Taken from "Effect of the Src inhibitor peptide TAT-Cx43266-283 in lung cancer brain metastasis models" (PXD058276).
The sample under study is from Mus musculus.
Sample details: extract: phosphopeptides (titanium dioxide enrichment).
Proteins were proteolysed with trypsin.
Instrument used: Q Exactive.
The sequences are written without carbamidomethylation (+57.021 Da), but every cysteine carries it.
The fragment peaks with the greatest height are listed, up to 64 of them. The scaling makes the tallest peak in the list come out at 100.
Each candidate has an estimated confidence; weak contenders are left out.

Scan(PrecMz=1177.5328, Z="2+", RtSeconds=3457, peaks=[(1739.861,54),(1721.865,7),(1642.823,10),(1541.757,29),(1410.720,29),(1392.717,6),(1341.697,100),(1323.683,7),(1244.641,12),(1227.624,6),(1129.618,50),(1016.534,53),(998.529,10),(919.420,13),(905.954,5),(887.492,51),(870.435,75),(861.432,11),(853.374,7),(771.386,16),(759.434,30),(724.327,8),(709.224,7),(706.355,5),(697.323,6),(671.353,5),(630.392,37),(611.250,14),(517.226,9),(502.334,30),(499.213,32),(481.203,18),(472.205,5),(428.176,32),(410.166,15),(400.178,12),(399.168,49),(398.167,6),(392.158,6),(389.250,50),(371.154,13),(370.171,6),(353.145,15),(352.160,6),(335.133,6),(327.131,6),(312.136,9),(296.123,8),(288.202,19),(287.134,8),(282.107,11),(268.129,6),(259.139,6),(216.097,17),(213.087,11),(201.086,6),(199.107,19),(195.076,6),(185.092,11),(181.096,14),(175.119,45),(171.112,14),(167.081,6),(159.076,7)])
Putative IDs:
- ETTGGAPTMS[Phospho]PDLEQEQLTIR [0.99]
Calculated mass: 2353.0509 Da | Bond coverage: 12 of 20 | Taxon: Mus musculus | Observed mass: 2353.051 Da | Order not shown by the fragments: E1-A6, P7-S10
Matched peaks:
- 159.076: internal TG
- 171.112: internal PT-CO
- 175.119: y1
- 181.096: internal PT-H2O
- 199.107: internal PT
- 213.087: b2-H2O
- 216.097: internal TGG
- 287.134: internal TGGA
- 288.202: y2
- 371.154: b4-H2O
- 389.250: y3
- 428.176: b5-H2O
- 499.213: b6-H2O
- 502.334: y4
- 517.226: b6
- 630.392: y5
- 671.353: y11^2
- 709.224: internal PTMS[Phospho]PD
- 759.434: y6
- 771.386: y13-H3PO4^2
- 870.435: y15-H3PO4^2
- 887.492: y7
- 905.954: y16-H3PO4^2
- 919.420: y15^2
- 998.529: y8-H2O
- 1016.534: y8
- 1129.618: y9
- 1227.624: y10-NH3
- 1244.641: y10
- 1323.683: y11-H2O
- 1341.697: y11
- 1410.720: y12-H3PO4
- 1541.757: y13-H3PO4
- 1739.861: y15-H3PO4